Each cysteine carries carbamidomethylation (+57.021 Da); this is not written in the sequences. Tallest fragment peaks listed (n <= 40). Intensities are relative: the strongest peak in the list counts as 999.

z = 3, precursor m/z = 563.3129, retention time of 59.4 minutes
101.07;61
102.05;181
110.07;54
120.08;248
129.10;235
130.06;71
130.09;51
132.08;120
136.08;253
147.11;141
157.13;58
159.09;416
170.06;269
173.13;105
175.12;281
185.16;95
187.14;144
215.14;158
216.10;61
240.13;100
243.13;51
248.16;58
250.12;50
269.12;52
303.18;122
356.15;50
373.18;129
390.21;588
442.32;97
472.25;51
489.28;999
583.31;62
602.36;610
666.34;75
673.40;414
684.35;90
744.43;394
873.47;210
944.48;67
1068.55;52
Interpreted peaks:
489.28: y(4)
602.36: y(5)
390.21: y(3)
673.40: y(6)
744.43: y(7)
175.12: y(1)
873.47: y(8)
102.05: a(1)
215.14: TL internal
187.14: TL-CO internal
373.18: y(3)-NH3
303.18: y(2)
240.13: b(2)-H2O
684.35: b(6)-H2O
944.48: b(8)
583.31: b(5)-H2O
101.07: imm(Q)
216.10: SQ internal
1068.55: b(10)-H2O
243.13: LE internal
472.25: y(4)-NH3
Hits:
1. EKTLETLEAAIVSQR, probability 0.99
Mods: none
Chemical formula: C72H126N20O26
Calculated mass: 1686.9152 Da
Precursor error: +1.0 ppm
Intensity explained: 66%
Protein: Tetratricopeptide repeat protein (HMPREF9195_00379, A0AA87TFL0)
Observed mass: 1686.917 Da
Order not shown by the fragments: E1-L7

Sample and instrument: Experimental condition: material: cell pellet. Protein cleavage by trypsin. The instrument was Q Exactive.